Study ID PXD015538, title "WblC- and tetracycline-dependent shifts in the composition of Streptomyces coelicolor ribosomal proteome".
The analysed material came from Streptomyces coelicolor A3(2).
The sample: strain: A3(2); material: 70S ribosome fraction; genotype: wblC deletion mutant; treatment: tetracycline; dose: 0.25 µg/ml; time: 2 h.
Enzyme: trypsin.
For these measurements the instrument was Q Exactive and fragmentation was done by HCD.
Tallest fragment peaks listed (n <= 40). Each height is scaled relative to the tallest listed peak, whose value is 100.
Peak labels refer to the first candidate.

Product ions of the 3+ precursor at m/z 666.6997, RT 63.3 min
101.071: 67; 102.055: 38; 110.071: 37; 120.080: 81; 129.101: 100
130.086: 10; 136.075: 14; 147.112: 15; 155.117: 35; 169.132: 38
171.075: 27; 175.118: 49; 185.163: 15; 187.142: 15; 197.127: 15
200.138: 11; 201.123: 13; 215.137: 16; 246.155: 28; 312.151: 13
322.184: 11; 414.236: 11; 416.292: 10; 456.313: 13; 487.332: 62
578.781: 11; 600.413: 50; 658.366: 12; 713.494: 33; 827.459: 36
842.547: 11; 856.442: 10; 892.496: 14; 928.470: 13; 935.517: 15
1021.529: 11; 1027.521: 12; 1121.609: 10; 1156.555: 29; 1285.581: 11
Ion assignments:
mz,ion
175.118,y1 +R
416.292,y3 +KL
487.332,y4 +A
600.413,y5 +L
713.494,y6 +L
842.547,y7 +E
935.517,y16²⁺
856.442,b7
1027.521,b9 +GN
1156.555,b10 +E
578.781,b10²⁺
1285.581,b11 +E
200.138,y3-NH3²⁺
101.071,a1
102.055,E immonium
Assignment: [+57.0215]-ASELRELGNEELLAKLR
Assignment confidence: 70%
Next best: nothing close
Observed mass: 1997.077 Da